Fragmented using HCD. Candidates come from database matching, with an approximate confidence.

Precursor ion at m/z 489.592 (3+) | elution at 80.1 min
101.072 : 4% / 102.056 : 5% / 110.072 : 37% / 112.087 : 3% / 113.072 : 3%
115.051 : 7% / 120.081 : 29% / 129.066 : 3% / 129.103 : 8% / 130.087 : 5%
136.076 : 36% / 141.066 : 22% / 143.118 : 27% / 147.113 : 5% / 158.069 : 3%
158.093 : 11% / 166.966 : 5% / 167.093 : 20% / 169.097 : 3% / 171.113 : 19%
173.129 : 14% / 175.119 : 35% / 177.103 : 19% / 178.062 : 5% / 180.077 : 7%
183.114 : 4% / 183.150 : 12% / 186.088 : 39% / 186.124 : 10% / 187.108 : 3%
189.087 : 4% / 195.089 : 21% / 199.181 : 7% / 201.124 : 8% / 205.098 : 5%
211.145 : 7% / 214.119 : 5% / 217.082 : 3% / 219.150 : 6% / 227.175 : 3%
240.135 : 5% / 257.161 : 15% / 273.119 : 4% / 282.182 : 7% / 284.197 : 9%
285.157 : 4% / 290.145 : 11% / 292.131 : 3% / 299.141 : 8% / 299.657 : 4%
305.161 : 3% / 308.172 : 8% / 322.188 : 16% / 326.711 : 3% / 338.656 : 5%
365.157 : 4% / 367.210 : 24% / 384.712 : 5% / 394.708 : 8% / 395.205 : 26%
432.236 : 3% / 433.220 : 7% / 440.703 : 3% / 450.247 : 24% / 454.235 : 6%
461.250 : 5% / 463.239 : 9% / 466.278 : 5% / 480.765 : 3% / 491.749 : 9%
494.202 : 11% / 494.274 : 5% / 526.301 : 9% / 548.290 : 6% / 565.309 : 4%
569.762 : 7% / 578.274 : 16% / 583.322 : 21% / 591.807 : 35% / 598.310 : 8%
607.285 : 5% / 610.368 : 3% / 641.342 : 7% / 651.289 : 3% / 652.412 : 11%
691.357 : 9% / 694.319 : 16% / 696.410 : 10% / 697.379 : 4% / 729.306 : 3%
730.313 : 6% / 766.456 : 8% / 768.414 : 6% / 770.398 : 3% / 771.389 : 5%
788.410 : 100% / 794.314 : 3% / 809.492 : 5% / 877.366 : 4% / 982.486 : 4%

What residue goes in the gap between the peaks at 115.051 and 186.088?
Measured gap 71.037 versus residue mass 71.037: a match to alanine (A).

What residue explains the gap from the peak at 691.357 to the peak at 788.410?
The gap equals 97.053 and corresponds to proline (P), which has a residue mass of 97.053.

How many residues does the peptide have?
It contains 16 residues.

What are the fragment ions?
ion	m/z
Imm-H	110.072
Imm-R-NH3	112.087
b2	115.051
a3	158.093
y1	175.119
b3	186.088
a4	257.161
b4	285.157
LGH internal	308.172
y8²⁺	394.708
SLGH internal	395.205
y9-H2O²⁺	454.235
y9²⁺	463.239
y10²⁺	491.749
y11²⁺	548.290
y6	578.274
y12²⁺	591.807
y13²⁺	641.342
y7	691.357
y8-H2O	770.398
y8-NH3	771.389
y8	788.410
y10	982.486

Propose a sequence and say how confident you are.
  GGAVSLGHPIGMSGAR [0.99]

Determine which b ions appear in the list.
b2, b3 and b4.

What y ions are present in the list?
y1, y6, y7, y8, y9, y10, y11, y12 and y13.

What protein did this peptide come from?
Acetyl-CoA acetyltransferase, mitochondrial (ACAT1, P24752), residues 378 to 393.